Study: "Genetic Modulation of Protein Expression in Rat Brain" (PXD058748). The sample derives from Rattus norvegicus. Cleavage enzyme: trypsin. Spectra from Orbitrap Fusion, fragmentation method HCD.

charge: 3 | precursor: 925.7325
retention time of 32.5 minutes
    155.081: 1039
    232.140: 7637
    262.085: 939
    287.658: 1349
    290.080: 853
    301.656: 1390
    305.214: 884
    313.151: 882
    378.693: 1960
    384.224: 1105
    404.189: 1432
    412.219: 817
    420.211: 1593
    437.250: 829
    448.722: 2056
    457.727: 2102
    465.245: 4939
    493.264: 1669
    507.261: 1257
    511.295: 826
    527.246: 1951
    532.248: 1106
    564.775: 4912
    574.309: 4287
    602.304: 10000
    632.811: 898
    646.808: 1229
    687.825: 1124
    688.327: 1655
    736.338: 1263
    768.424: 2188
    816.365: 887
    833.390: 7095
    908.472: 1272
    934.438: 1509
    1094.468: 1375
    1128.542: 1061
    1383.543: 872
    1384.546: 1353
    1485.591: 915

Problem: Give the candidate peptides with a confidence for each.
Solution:
1. [TMTpro]-C[Carbamidomethyl]HPGTGVDYTC[Carbamidomethyl]EC[Carbamidomethyl]TPGFQGDGR (99%)

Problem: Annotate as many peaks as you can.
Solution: y2 at 232.140; y4 at 404.189; y5 at 532.248; y7 at 736.338; y8 at 833.390; y9 at 934.438; y10 at 1094.468; y12 at 1383.543; b1 at 465.245; b2 at 602.304; b2²⁺ at 301.656; b4²⁺ at 378.693; b6²⁺ at 457.727; b7²⁺ at 507.261; b8 at 1128.542; b8²⁺ at 564.775; y8-NH3 at 816.365; b5-H2O²⁺ at 420.211; b6-H2O²⁺ at 448.722; b10-H2O²⁺ at 687.825; a1 at 437.250; a2 at 574.309; int PG at 155.081; int TC[Carbamidomethyl] at 262.085; int C[Carbamidomethyl]E at 290.080; int PGTG at 313.151; int PGTGV at 412.219; int PGTGVD at 527.246; tag ion at 305.214; b10-H2O²⁺ M+1 at 688.327; y12 M+1 at 1384.546

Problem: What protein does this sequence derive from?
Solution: Nidogen-2 (Nid2, B5DFC9), residues 792 to 813.